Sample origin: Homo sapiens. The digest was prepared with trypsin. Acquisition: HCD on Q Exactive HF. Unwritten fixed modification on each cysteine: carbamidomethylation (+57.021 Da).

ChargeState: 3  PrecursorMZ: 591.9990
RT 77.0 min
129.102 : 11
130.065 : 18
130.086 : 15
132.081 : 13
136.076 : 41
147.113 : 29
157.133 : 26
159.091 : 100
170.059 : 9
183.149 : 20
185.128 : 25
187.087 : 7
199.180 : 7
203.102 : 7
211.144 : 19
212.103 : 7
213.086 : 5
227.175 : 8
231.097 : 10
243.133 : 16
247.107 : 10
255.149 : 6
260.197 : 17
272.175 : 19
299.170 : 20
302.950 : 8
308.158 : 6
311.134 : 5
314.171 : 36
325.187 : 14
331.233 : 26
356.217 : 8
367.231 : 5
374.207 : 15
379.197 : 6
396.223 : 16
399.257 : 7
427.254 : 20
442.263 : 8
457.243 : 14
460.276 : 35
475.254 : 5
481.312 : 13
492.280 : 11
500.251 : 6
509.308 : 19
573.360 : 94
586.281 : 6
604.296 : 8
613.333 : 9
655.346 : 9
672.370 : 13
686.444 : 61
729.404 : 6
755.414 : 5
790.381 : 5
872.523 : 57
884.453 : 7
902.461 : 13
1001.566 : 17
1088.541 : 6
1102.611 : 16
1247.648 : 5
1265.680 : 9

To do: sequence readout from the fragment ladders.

Neutral precursor mass: 1772.975 Da, from m/z 591.9990 at charge 3+.

y series from the C-terminal end, starting value H2O + H+ (19.018):
y1 147.113: +128.095 = K
y2 260.197: +113.084 = L/I
y3 331.233: +71.036 = A
y4 460.276: +129.043 = E
y5 573.360: +113.084 = L/I
y6 686.444: +113.084 = L/I
y7 872.523: +186.079 = W
y8 1001.566: +129.043 = E
y9 1102.611: +101.045 = T
y10 1265.680: +163.069 = Y
Between the last y ion and the whole peptide (MH+): 508.30 = a gap, left open

The b ions, taken from the N-terminus, build up from a proton (1.007):
b2 185.128: +184.121 = a gap consistent with A + L/I
b3 299.170: +114.042 = N
b4 396.223: +97.053 = P
b5 509.308: +113.085 = L/I
b6 672.370: +163.062 = Y
b8 902.461: +230.091 = a gap consistent with E + T, or M + V
b9 1088.541: +186.080 = W

Reading, N- to C-terminus: [gap 184.121]NPLYTEWLLEALK (unresolved stretches are given as masses). Leu and Ile weigh the same, so both are written L.

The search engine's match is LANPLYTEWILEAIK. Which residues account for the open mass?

184.121: LA, 184.121 by calculation
The whole peptide comes to 1772.971 Da, against 1772.975 measured.

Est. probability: 99%
Peak labels:
129.102 y1-H2O
130.086 y1-NH3
136.076 immonium Y
147.113 y1
157.133 a2
159.091 immonium W
183.149 internal PL-CO
185.128 b2
199.180 internal IL-CO
203.102 internal TE-CO
211.144 internal PL
212.103 internal NP
213.086 internal TE-H2O
227.175 internal IL
231.097 internal TE
243.133 internal LE
260.197 y2
299.170 b3
314.171 internal LEA
325.187 internal NPL
331.233 y3
356.217 internal ILE
374.207 internal PLY
379.197 b4-NH3
396.223 b4
427.254 internal ILEA
442.263 y4-H2O
460.276 y4
475.254 internal PLYT
481.312 a5
492.280 b5-NH3
509.308 b5
573.360 y5
604.296 internal PLYTE
655.346 b6-NH3
672.370 b6
686.444 y6
729.404 y12-H2O++
755.414 b7-H2O
790.381 internal PLYTEW
872.523 y7
884.453 b8-H2O
902.461 b8
1001.566 y8
1088.541 b9
1102.611 y9
1265.680 y10